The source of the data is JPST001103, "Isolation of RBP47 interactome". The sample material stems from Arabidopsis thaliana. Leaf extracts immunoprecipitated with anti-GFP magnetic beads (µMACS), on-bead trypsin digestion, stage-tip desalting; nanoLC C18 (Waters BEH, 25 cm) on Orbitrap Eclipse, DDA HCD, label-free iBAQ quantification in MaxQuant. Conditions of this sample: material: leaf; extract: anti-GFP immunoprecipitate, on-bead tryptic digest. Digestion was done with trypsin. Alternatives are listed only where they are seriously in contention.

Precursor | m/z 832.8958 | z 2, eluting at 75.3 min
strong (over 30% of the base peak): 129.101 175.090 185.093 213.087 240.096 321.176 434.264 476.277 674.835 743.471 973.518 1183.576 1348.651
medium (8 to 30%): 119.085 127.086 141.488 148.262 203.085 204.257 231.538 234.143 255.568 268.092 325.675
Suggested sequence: AMNPDYDDPVILSSK (very high)
PTMs: none
Chemical formula: C72H113N17O26S
Theoretical neutral mass: 1663.7763 Da
Backbone bonds with an ion: 7 of 14
Source protein: Developmentally-regulated G-protein 3 (DRG3, Q9SVA6)
Residues: 301-315
Order not shown by the fragments: A1-M2, P4-Y6, P9-I11, S14-K15
What each peak is:
m/z 743.471: y7
m/z 973.518: y9
m/z 321.176: y3
m/z 674.835: y12++
m/z 1348.651: y12
m/z 175.090: a2
m/z 213.087: internal PD
m/z 434.264: y4
m/z 129.101: y1-H2O
m/z 185.093: internal PD-CO
m/z 234.143: y2
m/z 203.085: b2